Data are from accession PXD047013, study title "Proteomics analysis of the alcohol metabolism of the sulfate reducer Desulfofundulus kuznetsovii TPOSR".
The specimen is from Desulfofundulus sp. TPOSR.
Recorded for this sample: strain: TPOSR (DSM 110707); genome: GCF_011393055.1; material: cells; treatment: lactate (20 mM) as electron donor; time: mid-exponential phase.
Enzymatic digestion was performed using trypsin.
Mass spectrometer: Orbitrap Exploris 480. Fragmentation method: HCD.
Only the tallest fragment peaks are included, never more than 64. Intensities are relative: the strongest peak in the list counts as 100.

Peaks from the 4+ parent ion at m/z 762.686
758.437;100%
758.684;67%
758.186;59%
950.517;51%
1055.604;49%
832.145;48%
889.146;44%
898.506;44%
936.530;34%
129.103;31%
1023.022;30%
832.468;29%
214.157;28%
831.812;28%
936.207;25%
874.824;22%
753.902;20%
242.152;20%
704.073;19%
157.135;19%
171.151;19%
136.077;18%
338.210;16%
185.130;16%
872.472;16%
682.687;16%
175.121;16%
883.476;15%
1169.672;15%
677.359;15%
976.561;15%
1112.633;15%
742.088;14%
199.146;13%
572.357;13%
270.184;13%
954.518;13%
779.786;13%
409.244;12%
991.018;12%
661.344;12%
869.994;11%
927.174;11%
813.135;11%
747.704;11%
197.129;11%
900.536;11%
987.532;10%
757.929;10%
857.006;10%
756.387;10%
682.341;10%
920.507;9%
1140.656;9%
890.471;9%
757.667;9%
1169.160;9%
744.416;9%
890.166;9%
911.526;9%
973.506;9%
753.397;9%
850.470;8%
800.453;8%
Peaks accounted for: 175.121 -> y1, 572.357 -> y5, 900.536 -> y8, 857.006 -> y15^2, 1055.604 -> y19^2, 704.073 -> y19^3, 1112.633 -> y20^2, 742.088 -> y20^3, 1169.160 -> y21^2, 779.786 -> y21^3, 831.812 -> y23^3, 874.824 -> y24^3, 898.506 -> y25^3, 936.207 -> y26^3, 242.152 -> b2, 338.210 -> b3-17, 409.244 -> b4-17, 214.157 -> a2, 758.186 -> parent-18^4, 758.437 -> parent-17^4, 157.135 -> internal IA-28, 185.130 -> internal IA, 270.184 -> internal GVL, 758.684 -> parent-17^4 isotope, 832.145 -> y23^3 isotope
Putative peptide: QLIAEGVLNPGDKLISEKELAEKLQVGR [90%]
Modified residues: none
Formula: C134H231N37O43
Calculated monoisotopic mass: 3046.7026 Da
Bond coverage: 11 of 27
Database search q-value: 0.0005
Residues the ladder does not order: Q1-L2, G6-V7, P10-K13, L14-L20, A21-K23, L24-G27